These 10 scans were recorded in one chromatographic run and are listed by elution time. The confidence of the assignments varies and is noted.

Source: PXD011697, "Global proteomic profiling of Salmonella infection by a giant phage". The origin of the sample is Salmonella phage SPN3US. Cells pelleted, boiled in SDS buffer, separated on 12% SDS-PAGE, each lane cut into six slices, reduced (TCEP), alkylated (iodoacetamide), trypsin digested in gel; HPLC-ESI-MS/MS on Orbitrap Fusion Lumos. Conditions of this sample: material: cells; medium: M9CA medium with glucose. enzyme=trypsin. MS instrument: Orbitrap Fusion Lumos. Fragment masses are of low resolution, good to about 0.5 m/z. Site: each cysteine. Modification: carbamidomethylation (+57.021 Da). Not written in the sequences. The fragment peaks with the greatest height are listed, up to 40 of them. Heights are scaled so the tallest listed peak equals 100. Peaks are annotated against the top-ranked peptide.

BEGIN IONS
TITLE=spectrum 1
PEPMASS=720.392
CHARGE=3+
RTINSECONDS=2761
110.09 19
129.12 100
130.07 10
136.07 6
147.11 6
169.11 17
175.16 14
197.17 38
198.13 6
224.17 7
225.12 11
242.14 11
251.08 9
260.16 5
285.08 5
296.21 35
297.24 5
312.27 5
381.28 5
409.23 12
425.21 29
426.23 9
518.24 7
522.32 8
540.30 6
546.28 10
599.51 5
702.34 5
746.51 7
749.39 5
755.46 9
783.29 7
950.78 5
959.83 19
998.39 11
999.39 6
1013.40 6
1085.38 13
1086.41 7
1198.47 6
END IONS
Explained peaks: {"y1+": 175.16, "y3+": 425.21, "y4+": 540.30, "y6+": 783.29, "y9+": 998.39, "y10+": 1085.38, "y11+": 1198.47, "y14++": 755.46, "y18++": 959.83, "b2+": 242.14, "y4-H2O+": 522.32, "b2-H2O+": 224.17, "b2-NH3+": 225.12, "H immonium": 110.09, "y3+ M+1": 426.23, "y9+ M+1": 999.39, "y10+ M+1": 1086.41}
Best hit: KIPVVIHSSLSGSANEDHIR (90%)
Calculated monoisotopic mass: 2158.1495 Da; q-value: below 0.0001; Residues the ladder does not order: K1-I2, P3-I6, H7-S9, G12-A14, N15-E16, H18-I19

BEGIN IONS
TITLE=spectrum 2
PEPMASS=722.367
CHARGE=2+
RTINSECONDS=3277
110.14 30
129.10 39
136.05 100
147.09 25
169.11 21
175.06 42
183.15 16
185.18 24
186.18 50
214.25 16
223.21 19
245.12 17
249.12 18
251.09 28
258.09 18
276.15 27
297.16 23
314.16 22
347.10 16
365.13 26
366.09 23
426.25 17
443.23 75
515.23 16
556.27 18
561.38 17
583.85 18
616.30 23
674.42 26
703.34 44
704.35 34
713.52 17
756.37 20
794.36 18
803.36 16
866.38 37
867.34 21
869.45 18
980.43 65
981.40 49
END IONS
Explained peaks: {"y1+": 175.06, "y4+": 515.23, "y5+": 616.30, "y6+": 703.34, "y7+": 866.38, "y8+": 980.43, "b2+": 251.09, "b3+": 365.13, "b3-H2O+": 347.10, "parent-H2O++": 713.52, "y7+ M+1": 867.34, "y8+ M+1": 981.40}
Best hit: YSNVNYSTLNLR (99%)
Calculated monoisotopic mass: 1442.7154 Da; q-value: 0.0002; Residues the ladder does not order: Y1-S2, L9-L11

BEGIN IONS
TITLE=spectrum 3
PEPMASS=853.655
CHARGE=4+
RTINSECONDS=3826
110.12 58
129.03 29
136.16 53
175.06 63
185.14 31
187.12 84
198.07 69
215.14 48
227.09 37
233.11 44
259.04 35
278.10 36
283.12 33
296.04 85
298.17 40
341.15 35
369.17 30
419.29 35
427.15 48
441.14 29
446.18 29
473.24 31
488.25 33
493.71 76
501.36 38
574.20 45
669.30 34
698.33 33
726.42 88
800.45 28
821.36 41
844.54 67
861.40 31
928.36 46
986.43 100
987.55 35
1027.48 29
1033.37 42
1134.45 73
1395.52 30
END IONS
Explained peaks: {"y1+": 175.06, "y3+": 419.29, "y5+": 669.30, "y6+": 726.42, "b3+": 296.04, "b4+": 427.15, "b5+": 574.20, "b3-H2O+": 278.10, "b9++ or y8++": 493.71, "b9+ or y8+": 986.43, "H immonium": 110.12, "Y immonium": 136.16}
Best hit: ASHMFLSPDKDGQM(ox)TIYQTSGNPYGHIIMR (90%)
Calculated monoisotopic mass: 3410.5846 Da; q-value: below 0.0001; Residues the ladder does not order: A1-H3, L6-Y24, H26-I27, I28-M29

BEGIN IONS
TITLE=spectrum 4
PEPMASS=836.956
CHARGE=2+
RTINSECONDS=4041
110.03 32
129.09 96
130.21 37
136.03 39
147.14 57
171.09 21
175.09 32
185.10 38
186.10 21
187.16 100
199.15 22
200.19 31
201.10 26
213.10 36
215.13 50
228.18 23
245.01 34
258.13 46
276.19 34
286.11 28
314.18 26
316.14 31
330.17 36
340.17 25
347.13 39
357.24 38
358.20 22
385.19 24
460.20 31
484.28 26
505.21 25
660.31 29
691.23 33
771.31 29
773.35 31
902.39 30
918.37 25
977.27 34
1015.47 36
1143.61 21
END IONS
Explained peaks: {"y1+": 147.14, "y2+": 276.19, "y3+": 347.13, "y4+": 460.20, "y6+": 660.31, "y7+": 773.35, "y8+": 902.39, "y9+": 1015.47, "y10+": 1143.61, "b2+": 215.13, "b3+": 330.17, "b7+": 771.31, "y1-H2O+": 129.09, "a2+": 187.16}
Best hit: TLDEAKLEIAELAEK (99%)
Calculated monoisotopic mass: 1671.8931 Da; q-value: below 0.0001; Residues the ladder does not order: T1-L2, E4-A5, A10-E11

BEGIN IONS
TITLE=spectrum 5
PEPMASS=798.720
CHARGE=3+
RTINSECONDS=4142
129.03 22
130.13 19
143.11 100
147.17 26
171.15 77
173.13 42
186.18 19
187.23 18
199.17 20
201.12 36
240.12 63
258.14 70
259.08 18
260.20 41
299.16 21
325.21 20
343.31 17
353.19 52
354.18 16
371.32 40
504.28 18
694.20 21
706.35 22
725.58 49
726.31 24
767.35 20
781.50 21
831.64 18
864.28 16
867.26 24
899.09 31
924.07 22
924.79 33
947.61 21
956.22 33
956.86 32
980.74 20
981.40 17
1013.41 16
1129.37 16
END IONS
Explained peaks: {"y1+": 147.17, "y2+": 260.20, "y4+": 504.28, "y6+": 706.35, "y8+": 947.61, "y12++": 725.58, "y15++": 899.09, "y16++": 956.22, "b2+": 171.15, "b3+": 258.14, "b4+": 371.32, "b3-H2O+": 240.12, "a2+": 143.11, "a4+": 343.31, "b4++ or y3-H2O++": 186.18}
Best hit: AVSLINAM(ox)EPEM(ox)EKLSDDELK (99%)
Calculated monoisotopic mass: 2393.1342 Da; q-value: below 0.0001; Residues the ladder does not order: A1-V2, A7-E9, P10-E13, K14-L15, S16-D17, D18-E19

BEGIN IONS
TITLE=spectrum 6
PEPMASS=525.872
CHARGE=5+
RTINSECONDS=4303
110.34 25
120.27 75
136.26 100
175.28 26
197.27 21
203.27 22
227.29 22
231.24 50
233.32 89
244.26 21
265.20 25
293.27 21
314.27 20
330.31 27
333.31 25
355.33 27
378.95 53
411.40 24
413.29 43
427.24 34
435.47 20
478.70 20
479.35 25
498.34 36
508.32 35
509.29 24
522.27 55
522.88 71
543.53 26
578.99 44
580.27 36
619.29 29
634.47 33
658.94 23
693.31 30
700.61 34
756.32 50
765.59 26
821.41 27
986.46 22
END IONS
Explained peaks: {"y1+": 175.28, "y5+": 619.29, "y6+": 756.32, "y6++": 378.95, "y7++": 435.47, "y8++": 478.70, "y10++": 578.99, "y12++": 700.61, "b5+": 580.27, "b6+": 693.31, "b7+": 821.41, "b7++": 411.40}
Best hit: LLHDTLQIYEDQLSSLHNDSKR (99%)
Calculated monoisotopic mass: 2624.3194 Da; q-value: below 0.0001; Residues the ladder does not order: L1-T5, I8-E10, D11-Q12, L13-S14, N18-K21

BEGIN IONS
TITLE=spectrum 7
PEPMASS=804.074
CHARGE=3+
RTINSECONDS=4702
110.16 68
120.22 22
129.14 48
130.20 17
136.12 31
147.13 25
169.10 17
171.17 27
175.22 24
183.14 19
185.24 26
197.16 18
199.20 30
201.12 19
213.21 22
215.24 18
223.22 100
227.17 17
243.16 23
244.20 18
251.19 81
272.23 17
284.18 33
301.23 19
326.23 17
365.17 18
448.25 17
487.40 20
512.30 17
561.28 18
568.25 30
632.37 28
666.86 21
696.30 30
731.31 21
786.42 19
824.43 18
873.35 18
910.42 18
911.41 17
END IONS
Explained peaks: {"y1+": 147.13, "y3+": 365.17, "y3++": 183.14, "y4+": 512.30, "y6+": 696.30, "y7+": 824.43, "b2+": 251.19, "b4++": 227.17, "b5+": 568.25, "b6+": 731.31, "y1-H2O+": 129.14, "a2+": 223.22, "H immonium": 110.16, "Y immonium": 136.12}
Best hit: HITTDYKDETGVLLQALM(ox)AM(ox)K (99%)
Calculated monoisotopic mass: 2409.1920 Da; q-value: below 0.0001; Residues the ladder does not order: H1-I2, K7-L14, A16-L17, A19-M20

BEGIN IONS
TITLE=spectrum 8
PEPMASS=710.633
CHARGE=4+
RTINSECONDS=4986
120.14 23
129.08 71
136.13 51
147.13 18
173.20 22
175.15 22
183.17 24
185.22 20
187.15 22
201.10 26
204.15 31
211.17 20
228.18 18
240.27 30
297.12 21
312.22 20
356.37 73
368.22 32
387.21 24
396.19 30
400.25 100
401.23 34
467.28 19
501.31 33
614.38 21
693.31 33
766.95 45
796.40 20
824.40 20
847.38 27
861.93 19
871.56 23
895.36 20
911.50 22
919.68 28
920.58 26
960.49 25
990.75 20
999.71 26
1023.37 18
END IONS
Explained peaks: {"y1+": 147.13, "y2+": 204.15, "y4+": 400.25, "y5+": 501.31, "y7++": 356.37, "y8+": 824.40, "y9+": 911.50, "y17++": 919.68, "y1-H2O+": 129.08, "y2-NH3+": 187.15, "b3-H2O+": 297.12, "b4-H2O+": 396.19, "b5-H2O+": 467.28, "b18-H2O++": 999.71, "y6+ or b6+": 614.38, "y16-H2O++ or y24+++": 861.93, "F immonium": 120.14, "y4+ M+1": 401.23}
Best hit: EQGVAEFKLPDRVECVASLPLTPVGK (90%)
Calculated monoisotopic mass: 2838.4950 Da; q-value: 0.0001; Residues the ladder does not order: E1-L9, P10-A17, P20-L21, P23-V24

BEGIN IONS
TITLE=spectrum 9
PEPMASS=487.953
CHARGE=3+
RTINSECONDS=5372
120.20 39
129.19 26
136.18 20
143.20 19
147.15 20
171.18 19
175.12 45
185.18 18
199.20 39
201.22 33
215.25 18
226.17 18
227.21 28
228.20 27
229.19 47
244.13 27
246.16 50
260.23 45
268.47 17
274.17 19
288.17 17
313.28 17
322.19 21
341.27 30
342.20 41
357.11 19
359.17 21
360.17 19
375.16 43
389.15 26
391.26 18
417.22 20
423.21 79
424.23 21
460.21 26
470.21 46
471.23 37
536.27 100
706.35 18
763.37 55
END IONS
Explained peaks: {"y1+": 175.12, "y2+": 322.19, "y3+": 423.21, "y4+": 536.27, "y6+": 706.35, "y7+": 763.37, "b2+": 227.21, "a2+": 199.20, "a3+": 313.28, "b3+ or b7-H2O++": 341.27, "F immonium": 120.20}
Best hit: LLNTGSLGGLLTFR (99%)
Calculated monoisotopic mass: 1460.8351 Da; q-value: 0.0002; Residues the ladder does not order: N3-L7, G9-L10

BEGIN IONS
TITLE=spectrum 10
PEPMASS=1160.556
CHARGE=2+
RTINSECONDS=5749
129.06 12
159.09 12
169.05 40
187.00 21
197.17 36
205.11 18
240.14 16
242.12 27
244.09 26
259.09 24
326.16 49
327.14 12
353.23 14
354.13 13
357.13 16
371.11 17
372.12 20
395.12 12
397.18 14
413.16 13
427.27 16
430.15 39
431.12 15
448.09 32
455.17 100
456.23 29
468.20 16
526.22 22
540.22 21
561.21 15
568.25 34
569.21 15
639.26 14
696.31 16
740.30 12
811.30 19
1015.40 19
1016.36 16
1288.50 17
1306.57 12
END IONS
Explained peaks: {"y2+": 205.11, "y4+": 448.09, "y5+": 561.21, "y9+": 1015.40, "y2-H2O+": 187.00, "y4-H2O+": 430.15, "b2-NH3+": 240.14, "b3-NH3+": 353.23, "b4-NH3+": 468.20, "b6-H2O+": 740.30, "b11-NH3+": 1288.50, "W immonium": 159.09, "y9+ M+1": 1016.36}
Best hit: QKLDSWFSELAPVEEIQDGE (60%); or something unlisted (40%)